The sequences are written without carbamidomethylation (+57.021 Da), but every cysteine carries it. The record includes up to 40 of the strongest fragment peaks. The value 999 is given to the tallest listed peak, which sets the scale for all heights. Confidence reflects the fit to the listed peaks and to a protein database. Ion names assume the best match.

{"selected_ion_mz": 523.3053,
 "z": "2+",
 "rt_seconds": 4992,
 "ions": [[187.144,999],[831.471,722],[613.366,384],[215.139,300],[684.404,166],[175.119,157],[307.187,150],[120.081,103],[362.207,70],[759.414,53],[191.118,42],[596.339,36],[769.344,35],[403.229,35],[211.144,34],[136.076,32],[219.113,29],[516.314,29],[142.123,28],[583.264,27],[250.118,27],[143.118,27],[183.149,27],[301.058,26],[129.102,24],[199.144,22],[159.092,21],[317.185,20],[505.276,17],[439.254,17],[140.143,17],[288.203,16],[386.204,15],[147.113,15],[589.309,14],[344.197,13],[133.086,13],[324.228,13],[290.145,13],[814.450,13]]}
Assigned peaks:
  175.119 y1+ +R
  290.145 y2+ +D
  403.229 y3+ +I
  516.314 y4+ +L
  613.366 y5+ +P
  307.187 y5++
  684.404 y6+ +A
  831.471 y7+ +F
  215.139 b2+ +TI
  362.207 b3+ +F
  386.204 y3-NH3+
  596.339 y5-NH3+
  814.450 y7-NH3+
  344.197 b3-H2O+
  187.144 a2+
  183.149 PL-CO internal
  191.118 FA-CO internal
  211.144 PL internal
  219.113 FA internal
  324.228 PLI internal
  439.254 PLID internal
  120.081 Imm-F
Suggested sequence: TIFAPLIDR [0.99]
Modified residues: none; Molecular formula: C49H80N12O13; Bond coverage: 7 of 8; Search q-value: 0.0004; Protein: Puromycin-sensitive aminopeptidase and related aminopeptidases (A0A0F7SL58); Residues: 870-878; Taxon: Phaffia rhodozyma; Observed mass: 1044.596 Da; Residues whose order the peaks leave open: T1-I2

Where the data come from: The sample derives from Phaffia rhodozyma. Sample conditions: strain: CBS 6938; material: cells; time: 12 h culture; extract: K-ε-GG ubiquitin remnant peptide enrichment. Digested with trypsin. Run on Q Exactive HF-X, fragmented with HCD.